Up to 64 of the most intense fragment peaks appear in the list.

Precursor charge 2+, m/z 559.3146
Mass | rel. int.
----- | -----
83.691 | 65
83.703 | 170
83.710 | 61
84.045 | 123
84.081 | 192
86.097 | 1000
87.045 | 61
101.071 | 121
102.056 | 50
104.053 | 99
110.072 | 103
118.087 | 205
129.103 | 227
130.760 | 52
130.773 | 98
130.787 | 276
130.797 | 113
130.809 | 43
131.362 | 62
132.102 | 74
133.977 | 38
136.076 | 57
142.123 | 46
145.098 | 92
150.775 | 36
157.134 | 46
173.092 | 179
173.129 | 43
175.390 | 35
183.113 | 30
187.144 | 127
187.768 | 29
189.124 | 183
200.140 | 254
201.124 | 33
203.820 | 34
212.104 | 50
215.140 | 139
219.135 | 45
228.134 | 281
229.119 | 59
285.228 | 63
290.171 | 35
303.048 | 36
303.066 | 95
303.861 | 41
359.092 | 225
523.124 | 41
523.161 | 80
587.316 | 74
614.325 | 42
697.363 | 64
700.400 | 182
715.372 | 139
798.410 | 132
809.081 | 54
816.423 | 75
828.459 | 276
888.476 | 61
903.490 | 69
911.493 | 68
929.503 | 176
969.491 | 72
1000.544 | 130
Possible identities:
1. ITSREIQTAV - 0.99
Matched intensity: 41% | Bond coverage: 6 of 9 | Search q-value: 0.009
Peak annotations: 84.045 imm(E-H2O) | 86.097 imm(L/I) | 101.071 imm(Q) | 102.056 imm(E) | 118.087 y1 | 187.144 a2 | 189.124 y2 | 215.140 b2 | 290.171 y3 | 587.316 b5 | 700.400 b6 | 828.459 b7 | 903.490 y8 | 911.493 b8-H2O | 929.503 b8 | 1000.544 b9

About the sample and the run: Taxonomy: Homo sapiens. Prep note: protease digestion skipped. The measurements were made on Q Exactive HF.